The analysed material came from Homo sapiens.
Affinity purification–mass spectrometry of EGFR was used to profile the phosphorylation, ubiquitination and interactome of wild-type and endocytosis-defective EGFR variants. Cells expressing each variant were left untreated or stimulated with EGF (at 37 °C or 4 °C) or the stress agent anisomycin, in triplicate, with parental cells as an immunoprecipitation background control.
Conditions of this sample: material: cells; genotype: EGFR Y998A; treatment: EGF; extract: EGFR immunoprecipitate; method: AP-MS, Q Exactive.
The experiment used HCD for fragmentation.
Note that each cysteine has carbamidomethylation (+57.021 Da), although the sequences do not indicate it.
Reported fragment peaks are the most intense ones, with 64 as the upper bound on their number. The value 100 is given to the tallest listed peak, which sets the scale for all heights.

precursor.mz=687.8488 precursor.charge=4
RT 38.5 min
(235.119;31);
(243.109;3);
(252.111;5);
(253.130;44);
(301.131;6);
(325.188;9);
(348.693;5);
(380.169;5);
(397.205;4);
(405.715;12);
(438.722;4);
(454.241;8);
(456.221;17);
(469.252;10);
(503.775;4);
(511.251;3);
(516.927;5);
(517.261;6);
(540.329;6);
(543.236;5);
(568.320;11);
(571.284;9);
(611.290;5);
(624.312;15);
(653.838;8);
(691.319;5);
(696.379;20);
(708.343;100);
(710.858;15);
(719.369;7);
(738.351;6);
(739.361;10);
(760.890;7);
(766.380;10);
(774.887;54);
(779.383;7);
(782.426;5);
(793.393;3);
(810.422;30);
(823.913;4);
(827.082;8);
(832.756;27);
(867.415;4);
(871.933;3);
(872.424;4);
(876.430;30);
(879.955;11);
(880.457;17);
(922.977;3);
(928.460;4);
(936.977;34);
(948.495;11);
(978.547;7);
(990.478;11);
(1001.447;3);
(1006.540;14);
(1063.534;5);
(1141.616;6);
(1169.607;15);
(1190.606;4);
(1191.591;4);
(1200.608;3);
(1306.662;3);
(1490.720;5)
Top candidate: RPAGSVQNPVYHNQPLNPAPSRDPH (0.99)
PTMs: none
Molecular formula: C119H182N40O36
Backbone bonds with an ion: 16 of 24
From protein: Epidermal growth factor receptor (EGFR, P00533)
Protein's organism: Homo sapiens
Precursor neutral mass: 2747.366 Da
Peaks accounted for:
y(2)-H2O: 235.119
internal QN: 243.109
internal HN: 252.111
y(2): 253.130
internal YH: 301.131
internal PLN: 325.188
b(7)^2+: 348.693
internal HNQ: 380.169
b(8)-NH3^2+: 397.205
b(8)^2+: 405.715
y(8)^2+: 438.722
b(9)^2+: 454.241
internal PSRD: 456.221
b(5): 469.252
b(10)^2+: 503.775
b(14)^3+: 516.927
b(14)^3+ isotope: 517.261
a(6): 540.329
b(6): 568.320
y(5): 611.290
internal PAPSRD: 624.312
b(12)^2+: 653.838
y(6)-NH3: 691.319
b(7): 696.379
y(6): 708.343
b(13)^2+: 710.858
b(14)-NH3^2+: 766.380
b(14)^2+: 774.887
y(7): 779.383
a(8): 782.426
b(8)-NH3: 793.393
b(8): 810.422
b(23)^3+: 832.756
y(8): 876.430
b(16)^2+: 879.955
b(16)^2+ isotope: 880.457
b(17)-NH3^2+: 928.460
b(17)^2+: 936.977
a(10): 978.547
y(9): 990.478
b(10): 1006.540
a(11): 1141.616
b(11): 1169.607
y(11): 1200.608
b(12): 1306.662